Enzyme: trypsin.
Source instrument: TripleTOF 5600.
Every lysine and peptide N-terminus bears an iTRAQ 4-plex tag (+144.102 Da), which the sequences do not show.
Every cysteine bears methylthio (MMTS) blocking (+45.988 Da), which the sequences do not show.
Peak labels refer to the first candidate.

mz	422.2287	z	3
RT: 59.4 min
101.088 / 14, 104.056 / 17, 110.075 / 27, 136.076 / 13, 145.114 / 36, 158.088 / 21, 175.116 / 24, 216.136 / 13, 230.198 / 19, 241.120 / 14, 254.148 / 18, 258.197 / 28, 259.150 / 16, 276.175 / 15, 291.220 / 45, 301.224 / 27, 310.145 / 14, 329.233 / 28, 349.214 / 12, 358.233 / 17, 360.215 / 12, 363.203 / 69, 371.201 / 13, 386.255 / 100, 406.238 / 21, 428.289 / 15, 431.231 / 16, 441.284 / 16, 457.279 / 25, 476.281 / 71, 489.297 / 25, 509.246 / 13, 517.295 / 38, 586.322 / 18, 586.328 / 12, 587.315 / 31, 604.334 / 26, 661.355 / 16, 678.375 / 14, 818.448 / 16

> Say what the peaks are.
ion	m/z
y1 +R	175.12
y3 +ST	363.20
y4 +L	476.28
b1 +L	258.20
b2 +A	329.23
b3 +G	386.26
b4 +M	517.30
b5 +S	604.33
b6 +G	661.36
y5-H2O	586.33
y5-NH3	587.32
b5-H2O	586.32
a1	230.20
immonium M	104.06

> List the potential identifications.
1. LAGMSGQLSTR (0.99)